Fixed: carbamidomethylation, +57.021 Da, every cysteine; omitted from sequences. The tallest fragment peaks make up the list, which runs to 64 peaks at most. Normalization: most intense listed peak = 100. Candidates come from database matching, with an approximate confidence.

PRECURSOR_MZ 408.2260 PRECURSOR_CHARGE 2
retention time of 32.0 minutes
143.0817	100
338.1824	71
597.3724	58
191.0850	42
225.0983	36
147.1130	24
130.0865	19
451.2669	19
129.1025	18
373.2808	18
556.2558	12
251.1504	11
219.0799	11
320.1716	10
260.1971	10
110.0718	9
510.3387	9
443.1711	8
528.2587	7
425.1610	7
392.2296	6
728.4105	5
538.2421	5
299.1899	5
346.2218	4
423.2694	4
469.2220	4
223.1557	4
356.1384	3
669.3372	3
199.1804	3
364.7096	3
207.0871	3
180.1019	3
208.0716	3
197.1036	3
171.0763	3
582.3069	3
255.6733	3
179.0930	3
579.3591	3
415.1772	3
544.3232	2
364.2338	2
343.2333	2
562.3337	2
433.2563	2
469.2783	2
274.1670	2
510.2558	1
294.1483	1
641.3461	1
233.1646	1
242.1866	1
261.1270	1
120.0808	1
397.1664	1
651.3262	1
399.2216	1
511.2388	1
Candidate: SMSHLLK - near certain, 99%
Mods: none; Monoisotopic mass: 814.4371 Da; Precursor mass error: +0.4 ppm; Explained intensity: 75%; Organism: Homo sapiens
Peak identities: 338.1824: int SHL, 597.3724: y5, 191.0850: a2, 225.0983: int SH, 147.1130: y1, 130.0865: y1-NH3, 451.2669: int SHLL, 129.1025: y1-H2O, 373.2808: y3, 556.2558: b5, 251.1504: int HL, 219.0799: b2, 320.1716: int SHL-H2O, 260.1971: y2, 110.0718: imm. H, 510.3387: y4, 443.1711: b4, 528.2587: a5, 425.1610: b4-H2O, 728.4105: y6, 538.2421: b5-H2O, 299.1899: y5²⁺, 469.2220: int MSHL, 223.1557: int HL-CO, 356.1384: int MSH, 669.3372: b6, 364.7096: y6²⁺, 207.0871: int SH-H2O, 197.1036: int SH-CO, 255.6733: y4²⁺, 579.3591: y5-H2O, 415.1772: a4, 364.2338: int HLL, 641.3461: a6, 242.1866: y2-H2O, 651.3262: b6-H2O, 399.2216: precursor-H2O²⁺

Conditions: Source organism: Homo sapiens. Fragmentation used: HCD.